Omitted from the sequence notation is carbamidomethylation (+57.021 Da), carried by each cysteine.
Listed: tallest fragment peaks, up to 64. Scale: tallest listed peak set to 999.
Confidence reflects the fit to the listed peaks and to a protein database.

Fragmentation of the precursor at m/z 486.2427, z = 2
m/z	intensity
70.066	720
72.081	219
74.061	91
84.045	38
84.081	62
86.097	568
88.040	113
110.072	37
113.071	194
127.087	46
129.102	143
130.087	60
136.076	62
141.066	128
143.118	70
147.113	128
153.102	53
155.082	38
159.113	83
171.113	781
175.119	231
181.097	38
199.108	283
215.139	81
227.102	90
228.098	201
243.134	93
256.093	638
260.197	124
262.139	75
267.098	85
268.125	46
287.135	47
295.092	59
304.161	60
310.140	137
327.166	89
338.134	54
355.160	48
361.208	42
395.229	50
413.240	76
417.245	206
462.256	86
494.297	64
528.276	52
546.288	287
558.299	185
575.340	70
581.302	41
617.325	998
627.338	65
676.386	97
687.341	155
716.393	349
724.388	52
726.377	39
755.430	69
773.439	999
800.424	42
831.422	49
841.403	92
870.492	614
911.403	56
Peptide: (+26)-NDVAEIER
Estimated confidence: probable
Mods: an acetaldehyde adduct on the N-terminus
Calculated mass: 970.4720 Da
Protein: A-type ATP synthase subunit I (NCAV_0070, A0A2K5ANQ4)
Location: 165-172
Residues the ladder does not order: none
Explained peaks: {"72.081": "imm(V)", "84.045": "imm(E-H2O)", "86.097": "imm(L/I)", "88.040": "imm(D)", "113.071": "a1+", "141.066": "b1+", "143.118": "int VA-CO", "171.113": "int VA", "175.119": "y1+", "215.139": "int EI-CO", "228.098": "a2+", "243.134": "int EI", "256.093": "b2+", "287.135": "y2-NH3+", "304.161": "y2+", "327.166": "a3+", "338.134": "b3-NH3+", "355.160": "b3+", "413.240": "int VAEI", "417.245": "y3+", "528.276": "y4-H2O+", "546.288": "y4+", "617.325": "y5+", "716.393": "y6+", "831.422": "y7+"}

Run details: Source organism: Candidatus Nitrosocaldus cavascurensis. Sample conditions: material: cell membrane fraction; medium: freshwater medium with 1 mM ammonium chloride and 1 mM pyruvate; setting: bioreactor batch culture at 68 °C, pH 7.0; extract: n-dodecyl-beta-D-maltoside solubilized membrane proteins, blue-native PAGE gel bands. enzyme=trypsin. Instrument: Q Exactive HF. Multiply charged fragments may be listed at their singly charged m/z, since the data were charge-deconvoluted.